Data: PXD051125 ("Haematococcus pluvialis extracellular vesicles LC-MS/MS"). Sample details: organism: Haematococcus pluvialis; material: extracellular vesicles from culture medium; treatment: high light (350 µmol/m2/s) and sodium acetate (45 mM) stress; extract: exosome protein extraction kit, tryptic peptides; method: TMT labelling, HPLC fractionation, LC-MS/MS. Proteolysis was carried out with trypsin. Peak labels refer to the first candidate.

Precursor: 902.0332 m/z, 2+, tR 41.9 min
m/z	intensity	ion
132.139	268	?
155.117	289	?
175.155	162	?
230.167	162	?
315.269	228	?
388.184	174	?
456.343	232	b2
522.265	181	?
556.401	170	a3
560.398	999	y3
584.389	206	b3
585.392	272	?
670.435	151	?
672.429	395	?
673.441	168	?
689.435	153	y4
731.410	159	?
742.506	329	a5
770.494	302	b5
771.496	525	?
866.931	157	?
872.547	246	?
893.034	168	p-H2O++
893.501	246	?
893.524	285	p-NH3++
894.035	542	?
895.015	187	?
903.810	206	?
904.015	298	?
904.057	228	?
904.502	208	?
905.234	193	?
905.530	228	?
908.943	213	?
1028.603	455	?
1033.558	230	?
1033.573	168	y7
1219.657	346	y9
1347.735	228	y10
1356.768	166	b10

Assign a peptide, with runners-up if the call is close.
#1 [TMT6plex]-ILQSVEQSELAK[TMT6plex] (0.95)